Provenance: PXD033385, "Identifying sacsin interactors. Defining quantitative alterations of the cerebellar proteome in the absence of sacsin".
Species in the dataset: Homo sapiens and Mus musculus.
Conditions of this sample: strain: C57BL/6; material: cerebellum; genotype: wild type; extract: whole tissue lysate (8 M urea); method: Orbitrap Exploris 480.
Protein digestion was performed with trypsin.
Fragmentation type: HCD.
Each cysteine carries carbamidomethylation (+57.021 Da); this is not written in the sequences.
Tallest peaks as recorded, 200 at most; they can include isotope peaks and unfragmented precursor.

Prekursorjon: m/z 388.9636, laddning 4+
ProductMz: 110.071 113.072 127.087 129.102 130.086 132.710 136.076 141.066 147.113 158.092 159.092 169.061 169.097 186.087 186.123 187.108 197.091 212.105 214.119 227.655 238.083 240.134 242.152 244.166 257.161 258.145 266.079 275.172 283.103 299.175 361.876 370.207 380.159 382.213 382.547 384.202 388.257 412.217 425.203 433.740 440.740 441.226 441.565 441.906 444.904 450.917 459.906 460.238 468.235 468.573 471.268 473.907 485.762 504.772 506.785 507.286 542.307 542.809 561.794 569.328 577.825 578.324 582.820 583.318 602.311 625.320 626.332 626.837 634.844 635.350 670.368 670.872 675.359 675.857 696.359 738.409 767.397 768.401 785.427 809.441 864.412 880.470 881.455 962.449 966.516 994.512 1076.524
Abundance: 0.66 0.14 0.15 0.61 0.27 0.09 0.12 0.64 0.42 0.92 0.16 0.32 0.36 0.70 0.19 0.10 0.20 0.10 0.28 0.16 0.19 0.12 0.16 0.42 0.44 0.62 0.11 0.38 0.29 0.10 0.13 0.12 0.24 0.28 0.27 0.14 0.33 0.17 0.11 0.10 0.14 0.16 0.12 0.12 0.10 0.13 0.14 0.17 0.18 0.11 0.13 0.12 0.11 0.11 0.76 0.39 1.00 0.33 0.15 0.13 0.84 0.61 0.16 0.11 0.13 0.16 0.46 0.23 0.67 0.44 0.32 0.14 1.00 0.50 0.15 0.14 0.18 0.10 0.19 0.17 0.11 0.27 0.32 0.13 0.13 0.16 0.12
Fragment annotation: 110.071 imm. H, 129.102 y1-H2O, 130.086 y1-NH3, 136.076 imm. Y, 147.113 y1, 158.092 NA-CO internal, 186.087 NA internal, 186.123 a2, 197.091 b2-NH3, 214.119 b2, 242.152 IQ internal, 257.161 a3, 258.145 y2-NH3, 275.172 y2, 361.876 y9^3, 471.268 y7^2, 506.785 y8^2, 507.286 y8^2+i, 542.307 y9^2, 542.809 y9^2+i, 577.825 y10^2, 578.324 y10^2+i, 626.332 y11-NH3^2, 626.837 y11-NH3^2+i, 634.844 y11^2, 635.350 y11^2+i, 670.368 y12^2, 670.872 y12^2+i, 785.427 y6
What it could be: {"VNANAAARPYHIQK": 0.99}
Chemical formula: C68H109N23O19
Monoisotopic mass: 1551.8270 Da
Explained intensity: 53%
From protein: Long-chain-fatty-acid--CoA ligase ACSBG1 (Acsbg1, Q99PU5)
Organism: Mus musculus
Observed mass: 1551.825 Da
Order not shown by the fragments: V1-N2, P9-I12